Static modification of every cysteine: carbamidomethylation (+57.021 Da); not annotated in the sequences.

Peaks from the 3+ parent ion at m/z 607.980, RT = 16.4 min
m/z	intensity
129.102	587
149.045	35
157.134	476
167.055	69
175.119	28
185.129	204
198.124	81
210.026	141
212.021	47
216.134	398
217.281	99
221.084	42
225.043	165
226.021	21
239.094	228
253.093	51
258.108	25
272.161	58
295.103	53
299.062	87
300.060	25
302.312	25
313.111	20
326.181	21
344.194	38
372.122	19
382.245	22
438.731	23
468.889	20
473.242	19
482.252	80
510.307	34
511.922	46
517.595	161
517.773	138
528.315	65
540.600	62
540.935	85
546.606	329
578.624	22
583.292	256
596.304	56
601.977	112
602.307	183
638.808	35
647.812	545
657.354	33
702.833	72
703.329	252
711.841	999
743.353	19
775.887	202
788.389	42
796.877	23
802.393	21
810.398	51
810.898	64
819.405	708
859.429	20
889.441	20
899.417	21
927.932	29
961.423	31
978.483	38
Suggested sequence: ALSKQEMASASSSQR[Dimethyl]GR
Chance of being right: 80%
Could also be: other [20%]
Peak assignments:
- 157.13: a2
- 175.12: y1
- 185.13: b2
- 198.12: int SK-H2O
- 216.13: int SK
- 258.11: int QE
- 272.16: b3
- 326.18: int SKQ-H2O
- 344.19: int SKQ
- 382.25: b4-H2O
- 438.73: y8++
- 473.24: y9-H2O++
- 482.25: y9++
- 510.31: b5-H2O
- 517.60: y14+++
- 517.77: y10++
- 528.32: b5
- 546.61: y15+++
- 583.29: y11++
- 601.98: parent-H2O+++
- 602.31: parent-NH3+++
- 638.81: y12-H2O++
- 647.81: y12++
- 657.35: b6
- 702.83: y13-H2O++
- 703.33: y13-NH3++
- 711.84: y13++
- 775.89: y14++
- 788.39: b7
- 810.40: y15-H2O++
- 810.90: y15-NH3++
- 819.41: y15++
- 859.43: b8

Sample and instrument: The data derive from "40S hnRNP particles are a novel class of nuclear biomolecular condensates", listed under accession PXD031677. Biological source: Homo sapiens. Proteins were proteolysed with trypsin.